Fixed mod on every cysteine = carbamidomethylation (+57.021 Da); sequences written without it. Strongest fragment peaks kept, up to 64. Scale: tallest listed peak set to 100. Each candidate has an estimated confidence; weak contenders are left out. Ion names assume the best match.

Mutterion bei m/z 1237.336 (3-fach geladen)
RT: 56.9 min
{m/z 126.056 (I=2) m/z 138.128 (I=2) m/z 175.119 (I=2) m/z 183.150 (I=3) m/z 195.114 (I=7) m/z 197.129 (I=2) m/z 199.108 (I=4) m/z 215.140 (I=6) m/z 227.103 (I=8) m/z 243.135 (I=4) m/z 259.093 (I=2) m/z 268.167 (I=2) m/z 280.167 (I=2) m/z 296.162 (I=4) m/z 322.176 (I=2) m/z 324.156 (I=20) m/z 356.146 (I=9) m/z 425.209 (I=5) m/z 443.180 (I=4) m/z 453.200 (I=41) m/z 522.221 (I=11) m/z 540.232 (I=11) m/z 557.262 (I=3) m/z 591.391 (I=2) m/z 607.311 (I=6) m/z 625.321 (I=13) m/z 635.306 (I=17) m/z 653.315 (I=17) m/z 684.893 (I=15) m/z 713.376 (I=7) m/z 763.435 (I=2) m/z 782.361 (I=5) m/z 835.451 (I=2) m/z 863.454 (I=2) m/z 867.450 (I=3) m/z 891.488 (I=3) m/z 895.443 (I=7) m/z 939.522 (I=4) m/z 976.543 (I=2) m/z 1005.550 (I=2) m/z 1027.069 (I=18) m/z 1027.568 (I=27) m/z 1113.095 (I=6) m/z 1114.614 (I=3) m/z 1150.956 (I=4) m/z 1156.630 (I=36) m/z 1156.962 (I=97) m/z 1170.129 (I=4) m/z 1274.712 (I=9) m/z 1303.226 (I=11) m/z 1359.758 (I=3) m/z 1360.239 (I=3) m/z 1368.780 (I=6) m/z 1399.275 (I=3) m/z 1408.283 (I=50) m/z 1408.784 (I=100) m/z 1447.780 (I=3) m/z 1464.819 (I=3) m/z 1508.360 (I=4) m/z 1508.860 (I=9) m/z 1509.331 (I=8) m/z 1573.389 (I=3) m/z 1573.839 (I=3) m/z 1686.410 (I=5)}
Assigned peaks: 175.119 -> y1 | 215.140 -> a2 | 243.135 -> b2 | 268.167 -> internal PLG | 322.176 -> b3-H2O | 324.156 -> internal PPE | 356.146 -> internal PEE | 443.180 -> internal PEES | 453.200 -> internal PPEE | 540.232 -> internal PPEES | 591.391 -> internal PLGPLL | 653.315 -> internal PPEESL | 684.893 -> y12++ | 713.376 -> y6 | 782.361 -> b7 | 867.450 -> a8 | 891.488 -> y16++ | 895.443 -> b8 | 976.543 -> y18++ | 1027.069 -> y19++ | 1027.568 -> y19++ M+1 | 1113.095 -> y21++ | 1156.630 -> y33+++ | 1156.962 -> y33+++ M+1 | 1274.712 -> y24++ | 1303.226 -> y25++ | 1359.758 -> y26++ | 1368.780 -> y12 | 1399.275 -> y27-H2O++ | 1408.283 -> y27++ | 1408.784 -> y27++ M+1 | 1464.819 -> y28++
Shortlist:
#1 ELPPEESLPLGPLLGDTAVIQGDTALITRPWSPAR (0.90)
Molecular formula: C167H269N43O52 | Theoretical neutral mass: 3708.9727 Da | Bonds covered: 13 of 34 | Taxon: Homo sapiens | Precursor neutral mass: 3708.986 Da | Order not fixed by the main ion series: E1-L2, P3-S7, P12-L14, G15-D16, A18-V19, I20-D23, T24-R29, P30-A34

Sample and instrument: Sampled organism(s): Homo sapiens. Fragment ions were generated by HCD.